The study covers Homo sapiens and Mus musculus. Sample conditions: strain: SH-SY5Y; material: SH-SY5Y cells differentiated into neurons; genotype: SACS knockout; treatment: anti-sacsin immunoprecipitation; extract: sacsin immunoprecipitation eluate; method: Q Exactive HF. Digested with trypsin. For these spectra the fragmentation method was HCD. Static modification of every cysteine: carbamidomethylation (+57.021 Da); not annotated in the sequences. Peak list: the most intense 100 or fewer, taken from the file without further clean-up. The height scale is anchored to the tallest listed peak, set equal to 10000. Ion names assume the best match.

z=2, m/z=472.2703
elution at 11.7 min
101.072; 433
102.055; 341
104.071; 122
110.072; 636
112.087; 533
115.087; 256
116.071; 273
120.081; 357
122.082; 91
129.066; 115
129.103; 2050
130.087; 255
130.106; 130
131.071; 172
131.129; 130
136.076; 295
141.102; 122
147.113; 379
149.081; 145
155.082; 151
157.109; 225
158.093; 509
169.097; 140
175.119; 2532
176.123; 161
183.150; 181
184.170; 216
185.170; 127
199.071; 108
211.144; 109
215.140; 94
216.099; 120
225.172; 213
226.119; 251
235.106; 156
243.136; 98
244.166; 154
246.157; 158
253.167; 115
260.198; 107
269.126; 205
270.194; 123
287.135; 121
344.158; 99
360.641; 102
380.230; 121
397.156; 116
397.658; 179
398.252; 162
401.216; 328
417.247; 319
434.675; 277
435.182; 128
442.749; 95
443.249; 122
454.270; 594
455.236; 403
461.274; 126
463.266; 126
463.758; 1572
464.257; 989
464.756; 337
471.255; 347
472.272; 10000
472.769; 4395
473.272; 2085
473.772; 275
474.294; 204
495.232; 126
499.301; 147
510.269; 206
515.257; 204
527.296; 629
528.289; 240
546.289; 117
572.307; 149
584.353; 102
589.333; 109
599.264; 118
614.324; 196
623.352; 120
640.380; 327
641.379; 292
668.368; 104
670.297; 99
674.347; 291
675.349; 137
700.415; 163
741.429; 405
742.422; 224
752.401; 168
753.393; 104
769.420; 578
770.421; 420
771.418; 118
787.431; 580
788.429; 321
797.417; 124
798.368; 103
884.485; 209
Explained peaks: 175.12 = y1 +R | 417.25 = y3 +LE | 546.29 = y4 +E | 674.35 = y5 +Q | 787.43 = y6 +L | 270.19 = b2 +RL | 398.25 = b3 +Q | 527.30 = b4 +E | 640.38 = b5 +L | 769.42 = b6 +E | 157.11 = y1-H2O | 158.09 = y1-NH3 | 287.14 = y2-NH3 | 253.17 = b2-NH3 | 510.27 = b4-NH3 | 623.35 = b5-NH3 | 752.40 = b6-NH3 | 499.30 = a4 | 741.43 = a6 | 463.27 = precursor-H2O++ | 463.76 = precursor-NH3++ | 472.27 = precursor++ | 101.07 = imm Q | 102.06 = imm E | 112.09 = imm R-NH3 | 176.12 = y1 isotope | 464.26 = precursor-NH3++ isotope | 464.76 = precursor-NH3++ 2nd isotope | 472.77 = precursor++ isotope | 473.27 = precursor++ 2nd isotope | 473.77 = precursor++ 3rd isotope | 675.35 = y5 isotope | 770.42 = b6 isotope | 771.42 = b6 2nd isotope | 788.43 = y6 isotope
Suggested sequence: RLQELER
Conf.: 99%
Could also be: nothing close
Modified residues: none
Error: +1.4 ppm
Backbone bonds with an ion: 6 of 6
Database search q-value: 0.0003
Residues whose order the peaks leave open: none